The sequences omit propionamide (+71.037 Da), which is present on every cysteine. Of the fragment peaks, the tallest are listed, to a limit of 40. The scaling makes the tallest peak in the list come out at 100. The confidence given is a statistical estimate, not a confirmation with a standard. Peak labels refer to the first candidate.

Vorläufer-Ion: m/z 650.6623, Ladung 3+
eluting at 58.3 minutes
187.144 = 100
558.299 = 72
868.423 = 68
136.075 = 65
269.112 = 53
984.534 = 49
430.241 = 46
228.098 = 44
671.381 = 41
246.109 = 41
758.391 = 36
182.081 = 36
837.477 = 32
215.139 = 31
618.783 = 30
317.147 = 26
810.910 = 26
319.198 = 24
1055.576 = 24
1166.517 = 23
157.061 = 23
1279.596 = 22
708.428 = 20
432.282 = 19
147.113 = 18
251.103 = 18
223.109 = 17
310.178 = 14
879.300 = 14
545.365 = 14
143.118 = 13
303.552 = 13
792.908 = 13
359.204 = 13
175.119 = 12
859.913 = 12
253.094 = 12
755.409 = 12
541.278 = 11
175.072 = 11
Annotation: 175.119 [y1]; 187.144 [a2]; 215.139 [b2]; 359.204 [y3]; 430.241 [y4]; 541.278 [y5-NH3]; 558.299 [y5]; 671.381 [y6]; 758.391 [y12-H2O++]; 810.910 [y13++]; 859.913 [y14-NH3++]; 868.423 [y14++]; 1166.517 [b9]; 1279.596 [b10]
Best match: TLDSW(ox)RDEFLIQASPR
How sure: leaning, 70%
Measured neutral mass: 1948.965 Da

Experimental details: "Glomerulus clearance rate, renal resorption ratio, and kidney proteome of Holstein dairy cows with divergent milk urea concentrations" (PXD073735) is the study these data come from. organism=Bos taurus. Experimental condition: strain: German Holstein; material: kidney cortex and medulla; medium: total mixed ration, 15% crude protein. The digest was prepared with trypsin. Mass spectrometer used: Q Exactive HF.